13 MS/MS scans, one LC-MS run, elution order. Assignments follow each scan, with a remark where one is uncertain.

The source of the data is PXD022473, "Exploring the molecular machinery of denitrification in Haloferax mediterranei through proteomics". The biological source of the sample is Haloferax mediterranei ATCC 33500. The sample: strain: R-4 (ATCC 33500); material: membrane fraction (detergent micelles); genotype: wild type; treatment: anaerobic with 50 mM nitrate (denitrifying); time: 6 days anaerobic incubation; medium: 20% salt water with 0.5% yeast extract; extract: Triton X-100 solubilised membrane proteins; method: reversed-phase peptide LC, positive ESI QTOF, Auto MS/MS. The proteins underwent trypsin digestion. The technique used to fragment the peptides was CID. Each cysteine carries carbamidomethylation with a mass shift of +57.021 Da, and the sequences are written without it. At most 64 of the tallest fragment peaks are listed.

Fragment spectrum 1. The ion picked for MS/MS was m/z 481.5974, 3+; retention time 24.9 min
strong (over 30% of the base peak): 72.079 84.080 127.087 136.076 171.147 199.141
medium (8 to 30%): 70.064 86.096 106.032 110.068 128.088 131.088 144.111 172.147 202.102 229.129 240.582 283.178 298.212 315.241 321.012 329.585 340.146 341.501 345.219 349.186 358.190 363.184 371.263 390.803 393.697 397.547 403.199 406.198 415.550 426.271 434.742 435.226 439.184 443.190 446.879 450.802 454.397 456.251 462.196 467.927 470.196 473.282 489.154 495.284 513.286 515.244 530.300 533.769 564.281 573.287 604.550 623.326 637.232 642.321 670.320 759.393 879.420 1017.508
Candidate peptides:
* VVVQSGDGK[Carbamyl]GQAVR (40%)
Marked peaks:
m/z 72.079: imm(V)
m/z 171.147: a2
m/z 199.141: b2
m/z 298.212: b3
m/z 345.219: y3
m/z 415.550: y12^3+
m/z 426.271: b4
m/z 456.251: y4-NH3
m/z 473.282: y4
m/z 495.284: b5-H2O
m/z 530.300: y5
m/z 564.281: y11-H2O^2+
m/z 573.287: y11^2+
m/z 1017.508: y10

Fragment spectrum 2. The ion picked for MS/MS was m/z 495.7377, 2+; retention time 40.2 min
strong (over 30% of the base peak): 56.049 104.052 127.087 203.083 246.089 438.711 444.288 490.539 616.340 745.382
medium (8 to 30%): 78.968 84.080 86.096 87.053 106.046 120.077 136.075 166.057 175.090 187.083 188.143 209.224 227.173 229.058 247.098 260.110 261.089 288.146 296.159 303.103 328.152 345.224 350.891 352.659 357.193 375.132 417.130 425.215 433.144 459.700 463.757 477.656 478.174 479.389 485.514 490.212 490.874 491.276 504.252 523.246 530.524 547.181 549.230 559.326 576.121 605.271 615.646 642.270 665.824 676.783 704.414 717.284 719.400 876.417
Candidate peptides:
* [Carbamyl]-AMEGDVAVR (85%)
Order not fixed by the main ion series: V8-R9
Marked peaks:
m/z 104.052: imm(M)
m/z 246.089: b2
m/z 345.224: y3
m/z 375.132: b3
m/z 438.711: y8^2+
m/z 444.288: y4
m/z 547.181: b5
m/z 559.326: y5
m/z 616.340: y6
m/z 717.284: b7
m/z 745.382: y7
m/z 876.417: y8

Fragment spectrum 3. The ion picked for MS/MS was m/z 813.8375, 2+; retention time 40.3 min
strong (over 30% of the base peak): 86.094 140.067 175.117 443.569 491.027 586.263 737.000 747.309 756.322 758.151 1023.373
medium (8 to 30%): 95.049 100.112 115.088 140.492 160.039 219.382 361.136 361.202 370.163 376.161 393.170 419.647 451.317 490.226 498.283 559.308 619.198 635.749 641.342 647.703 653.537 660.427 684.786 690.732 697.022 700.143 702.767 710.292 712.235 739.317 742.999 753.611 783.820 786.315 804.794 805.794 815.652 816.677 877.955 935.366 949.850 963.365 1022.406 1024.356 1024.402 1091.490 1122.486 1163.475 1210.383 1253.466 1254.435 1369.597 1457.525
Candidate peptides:
* DQLPESESDENWR with a sodium ion in place of a proton (+21.982 Da); the site is not settled (90%)
Marked peaks:
m/z 86.094: imm(L/I)
m/z 175.117: y1
m/z 361.202: y2
m/z 490.226: internal QLPE[Cation:Na]
m/z 586.263: y4-H2O
m/z 635.749: y10^2+
m/z 747.309: y12-H2O^2+
m/z 756.322: y12^2+
m/z 935.366: y7
m/z 1022.406: y8
m/z 1023.373: b9
m/z 1253.466: y10-NH3

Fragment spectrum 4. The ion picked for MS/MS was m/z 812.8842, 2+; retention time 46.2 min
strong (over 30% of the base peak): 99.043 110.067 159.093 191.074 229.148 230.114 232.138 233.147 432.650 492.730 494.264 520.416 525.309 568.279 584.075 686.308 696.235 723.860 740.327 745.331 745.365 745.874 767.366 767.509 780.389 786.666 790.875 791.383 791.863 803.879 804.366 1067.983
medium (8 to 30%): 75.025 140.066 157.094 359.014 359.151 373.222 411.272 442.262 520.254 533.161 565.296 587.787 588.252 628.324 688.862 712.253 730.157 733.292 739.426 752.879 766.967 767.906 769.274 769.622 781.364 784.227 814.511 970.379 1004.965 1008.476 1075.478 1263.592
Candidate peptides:
* AGTMSGGQQQMLAMGR with an M+1 precursor (30%)
Marked peaks:
m/z 230.114: b3
m/z 232.138: y2
m/z 1263.592: y12

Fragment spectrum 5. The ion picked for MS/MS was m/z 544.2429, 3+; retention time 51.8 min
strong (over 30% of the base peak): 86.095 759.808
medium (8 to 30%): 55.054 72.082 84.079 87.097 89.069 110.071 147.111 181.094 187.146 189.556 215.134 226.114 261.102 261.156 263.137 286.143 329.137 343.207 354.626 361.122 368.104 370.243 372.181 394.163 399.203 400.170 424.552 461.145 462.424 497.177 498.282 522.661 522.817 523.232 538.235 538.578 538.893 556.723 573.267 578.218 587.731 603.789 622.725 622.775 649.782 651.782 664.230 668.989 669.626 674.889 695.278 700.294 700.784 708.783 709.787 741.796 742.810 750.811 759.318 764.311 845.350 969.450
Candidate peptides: unassigned

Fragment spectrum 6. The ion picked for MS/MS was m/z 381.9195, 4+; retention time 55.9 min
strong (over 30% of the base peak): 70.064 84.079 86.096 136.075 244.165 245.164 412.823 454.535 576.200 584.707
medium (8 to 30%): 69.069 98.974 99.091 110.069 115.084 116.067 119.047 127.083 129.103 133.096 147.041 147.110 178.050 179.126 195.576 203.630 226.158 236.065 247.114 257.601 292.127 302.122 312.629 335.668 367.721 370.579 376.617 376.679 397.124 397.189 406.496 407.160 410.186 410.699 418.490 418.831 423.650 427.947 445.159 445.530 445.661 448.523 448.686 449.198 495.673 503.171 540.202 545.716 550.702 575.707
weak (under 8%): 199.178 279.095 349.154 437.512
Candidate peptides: no peptide assigned

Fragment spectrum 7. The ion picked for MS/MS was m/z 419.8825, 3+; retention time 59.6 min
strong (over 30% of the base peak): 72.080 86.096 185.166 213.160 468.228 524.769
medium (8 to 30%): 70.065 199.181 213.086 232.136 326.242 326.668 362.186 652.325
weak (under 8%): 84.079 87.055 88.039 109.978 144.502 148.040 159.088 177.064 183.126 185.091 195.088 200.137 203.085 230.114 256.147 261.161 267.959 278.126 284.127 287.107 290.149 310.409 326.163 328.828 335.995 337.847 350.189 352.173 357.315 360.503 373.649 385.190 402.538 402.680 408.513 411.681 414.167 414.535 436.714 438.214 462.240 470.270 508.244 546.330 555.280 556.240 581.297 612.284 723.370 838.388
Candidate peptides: no reliable match

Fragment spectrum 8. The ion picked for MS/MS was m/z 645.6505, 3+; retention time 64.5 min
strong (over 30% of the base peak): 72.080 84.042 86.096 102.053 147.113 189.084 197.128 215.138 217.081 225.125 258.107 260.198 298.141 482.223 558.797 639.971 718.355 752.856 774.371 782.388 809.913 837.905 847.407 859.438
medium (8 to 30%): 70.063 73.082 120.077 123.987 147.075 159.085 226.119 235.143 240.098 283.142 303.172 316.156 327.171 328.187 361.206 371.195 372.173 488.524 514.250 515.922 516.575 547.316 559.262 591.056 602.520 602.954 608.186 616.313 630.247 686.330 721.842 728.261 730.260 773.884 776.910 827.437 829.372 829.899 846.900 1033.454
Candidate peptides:
* ELEQFGDLERDEIVDK (80%)
Marked peaks:
m/z 72.080: imm(V)
m/z 86.096: imm(L/I)
m/z 102.053: a1
m/z 147.113: y1
m/z 215.138: a2
m/z 225.125: b2-H2O
m/z 328.187: internal IVD
m/z 361.206: y3
m/z 372.173: b3
m/z 482.223: b4-H2O
m/z 558.797: y9^2+
m/z 616.313: y10^2+
m/z 639.971: prec-NH3^3+
m/z 718.355: y6
m/z 773.884: y13-NH3^2+
m/z 782.388: y13^2+
m/z 837.905: y14-H2O^2+
m/z 846.900: y14^2+

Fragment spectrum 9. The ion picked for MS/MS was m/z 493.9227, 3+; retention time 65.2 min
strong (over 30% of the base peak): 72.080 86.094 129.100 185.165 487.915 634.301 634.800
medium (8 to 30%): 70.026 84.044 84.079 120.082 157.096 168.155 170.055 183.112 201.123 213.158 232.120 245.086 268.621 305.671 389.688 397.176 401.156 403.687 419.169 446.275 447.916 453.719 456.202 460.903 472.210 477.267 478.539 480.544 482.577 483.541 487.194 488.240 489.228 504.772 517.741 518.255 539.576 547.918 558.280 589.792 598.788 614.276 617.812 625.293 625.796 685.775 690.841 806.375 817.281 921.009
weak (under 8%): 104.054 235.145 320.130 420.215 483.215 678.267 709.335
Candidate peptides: not identified

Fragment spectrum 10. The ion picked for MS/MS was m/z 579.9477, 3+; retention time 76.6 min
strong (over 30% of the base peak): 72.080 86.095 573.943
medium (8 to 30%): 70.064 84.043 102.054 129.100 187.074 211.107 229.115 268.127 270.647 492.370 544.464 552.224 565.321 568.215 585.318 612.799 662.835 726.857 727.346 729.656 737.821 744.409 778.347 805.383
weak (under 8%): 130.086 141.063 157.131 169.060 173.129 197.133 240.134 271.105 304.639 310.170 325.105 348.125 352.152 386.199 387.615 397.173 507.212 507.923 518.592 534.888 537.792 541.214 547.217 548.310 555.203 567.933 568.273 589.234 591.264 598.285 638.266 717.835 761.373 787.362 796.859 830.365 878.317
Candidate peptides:
* EGVEVDDIVSNSLPVK with a calcium ion in place of two protons (+37.947 Da) (unlocalised) (30%)
Marked peaks:
m/z 70.064: imm(P)
m/z 72.080: imm(V)
m/z 84.043: imm(E-H2O)
m/z 86.095: imm(L/I)
m/z 102.054: a1
m/z 130.086: y1-NH3
m/z 169.060: b2-H2O
m/z 187.074: b2
m/z 268.127: b3-H2O
m/z 397.173: b4-H2O
m/z 573.943: prec-H2O^3+
m/z 612.799: y11^2+
m/z 717.835: y13-H2O^2+
m/z 726.857: y13^2+

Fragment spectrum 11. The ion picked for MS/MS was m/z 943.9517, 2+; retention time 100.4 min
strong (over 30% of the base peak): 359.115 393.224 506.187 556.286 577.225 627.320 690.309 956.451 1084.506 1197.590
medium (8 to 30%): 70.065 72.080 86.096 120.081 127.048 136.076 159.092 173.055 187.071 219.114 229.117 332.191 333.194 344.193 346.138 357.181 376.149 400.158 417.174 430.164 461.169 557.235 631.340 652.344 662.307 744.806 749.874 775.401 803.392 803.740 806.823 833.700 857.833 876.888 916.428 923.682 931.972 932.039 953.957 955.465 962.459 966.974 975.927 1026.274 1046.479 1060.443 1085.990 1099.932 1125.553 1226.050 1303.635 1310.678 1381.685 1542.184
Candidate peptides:
* GDADFALIQN[Deamidated]DVAYFAR (70%)
* GDADFALIQ[Deamidated]NDVAYFAR (25%)
Marked peaks, taking the likeliest candidate:
m/z 72.080: imm(V)
m/z 86.096: imm(L/I)
m/z 120.081: imm(F)
m/z 136.076: imm(Y)
m/z 173.055: b2
m/z 187.071: internal DA
m/z 219.114: internal FA
m/z 359.115: b4
m/z 393.224: y3
m/z 506.187: b5
m/z 556.286: y4
m/z 577.225: b6
m/z 627.320: y5
m/z 690.309: b7
m/z 775.401: a8
m/z 803.392: b8
m/z 956.451: y8
m/z 1046.479: b10
m/z 1084.506: y9
m/z 1197.590: y10
m/z 1310.678: y11

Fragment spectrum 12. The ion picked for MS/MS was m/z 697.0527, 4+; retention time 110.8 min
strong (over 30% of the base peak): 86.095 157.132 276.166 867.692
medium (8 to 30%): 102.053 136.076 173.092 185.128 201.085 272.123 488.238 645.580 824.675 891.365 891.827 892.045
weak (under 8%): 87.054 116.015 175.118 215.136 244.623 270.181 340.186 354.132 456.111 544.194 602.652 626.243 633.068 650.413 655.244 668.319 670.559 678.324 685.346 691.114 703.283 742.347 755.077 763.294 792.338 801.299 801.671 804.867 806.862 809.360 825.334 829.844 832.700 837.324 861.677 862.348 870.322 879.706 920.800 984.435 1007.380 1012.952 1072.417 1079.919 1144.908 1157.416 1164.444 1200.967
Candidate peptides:
* IAEALEDYVESFVLCSECGSPDTR with a potassium ion in place of a proton (+37.956 Da) (unlocalised) (40%)
Marked peaks:
m/z 86.095: imm(L/I)
m/z 102.053: imm(E)
m/z 136.076: imm(Y)
m/z 157.132: a2
m/z 173.092: internal AE-CO
m/z 175.118: y1
m/z 185.128: b2
m/z 201.085: internal AE
m/z 244.623: y4^2+
m/z 272.123: internal AEA
m/z 276.166: y2
m/z 488.238: y4
m/z 742.347: b7
m/z 792.338: y7
m/z 891.365: y15^2+
m/z 1079.919: y18^2+
m/z 1200.967: y20^2+

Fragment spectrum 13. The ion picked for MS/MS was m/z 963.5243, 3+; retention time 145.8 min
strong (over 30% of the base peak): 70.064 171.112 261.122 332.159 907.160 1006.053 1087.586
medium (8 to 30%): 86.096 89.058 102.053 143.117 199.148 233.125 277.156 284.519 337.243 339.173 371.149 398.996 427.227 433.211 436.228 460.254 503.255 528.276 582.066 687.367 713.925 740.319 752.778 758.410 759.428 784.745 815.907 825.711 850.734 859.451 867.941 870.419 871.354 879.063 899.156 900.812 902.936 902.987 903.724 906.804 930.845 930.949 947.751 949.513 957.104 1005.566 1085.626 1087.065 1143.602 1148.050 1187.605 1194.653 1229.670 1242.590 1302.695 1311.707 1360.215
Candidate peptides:
* VAPYATLYLLTFLWELLTANIDVAR plus a sodium ion in place of a proton (+21.982 Da), site not determined (40%)
Marked peaks:
m/z 70.064: imm(P)
m/z 86.096: imm(L/I)
m/z 143.117: a2
m/z 171.112: b2
m/z 332.159: internal APY
m/z 460.254: y4
m/z 687.367: y6
m/z 758.410: y7
m/z 859.451: y8
m/z 1005.566: y17^2+
m/z 1085.626: y10
m/z 1087.065: y18^2+
m/z 1143.602: y19^2+
m/z 1229.670: y21^2+
m/z 1302.695: y22-NH3^2+